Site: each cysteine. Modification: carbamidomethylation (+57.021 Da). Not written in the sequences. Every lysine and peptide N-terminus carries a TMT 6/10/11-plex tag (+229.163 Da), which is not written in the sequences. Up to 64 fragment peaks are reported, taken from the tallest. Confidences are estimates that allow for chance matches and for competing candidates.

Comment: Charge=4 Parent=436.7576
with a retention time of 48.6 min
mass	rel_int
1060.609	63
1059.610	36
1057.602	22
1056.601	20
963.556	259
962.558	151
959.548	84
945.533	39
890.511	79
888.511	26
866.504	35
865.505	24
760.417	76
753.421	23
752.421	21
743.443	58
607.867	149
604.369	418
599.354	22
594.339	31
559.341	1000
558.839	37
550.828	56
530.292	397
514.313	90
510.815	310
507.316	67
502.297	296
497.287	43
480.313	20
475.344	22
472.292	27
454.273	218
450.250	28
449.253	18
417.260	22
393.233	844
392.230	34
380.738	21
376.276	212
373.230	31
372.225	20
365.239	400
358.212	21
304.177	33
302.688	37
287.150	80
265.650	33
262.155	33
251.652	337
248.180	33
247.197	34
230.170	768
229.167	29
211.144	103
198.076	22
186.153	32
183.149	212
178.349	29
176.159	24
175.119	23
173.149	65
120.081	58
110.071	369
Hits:
1) YHPPIFRPMK: secure
Chemical formula: C78[13C]8H132N18[15N]2O16S; Theoretical neutral mass: 1743.0060 Da; Error: -2.7 ppm; Bonds covered: 9 of 9; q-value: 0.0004; Neutral mass: 1743.001 Da
Fragment assignments:
559.341: y7^2
393.233: b1
230.170: intact tag
604.369: y3
365.239: a1
530.292: b2
110.071: H immonium
510.815: y6^2
502.297: a2
454.273: y5^2
183.149: int(PI-28)
376.276: y1
607.867: y8^2
211.144: int(PI)
514.313: int(PIFR)
890.511: y5-17
507.316: y2
120.081: F immonium
743.443: y4-17
550.828: y7-17^2
302.688: y3^2
265.650: b2^2
304.177: int(FR)
373.230: y7^3
417.260: int(IFR)
599.354: a3
380.738: y4^2
358.212: int(PIF)
372.225: y4-17^2

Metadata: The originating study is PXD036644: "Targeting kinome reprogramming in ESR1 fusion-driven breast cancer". Species in the dataset: Homo sapiens and Mus musculus. Experimental condition: material: patient-derived xenograft tumor; clinical group: ER-positive breast cancer; fraction: 05. The proteins were cleaved with trypsin. MS2 spectra: HCD, acquired on LTQ Orbitrap.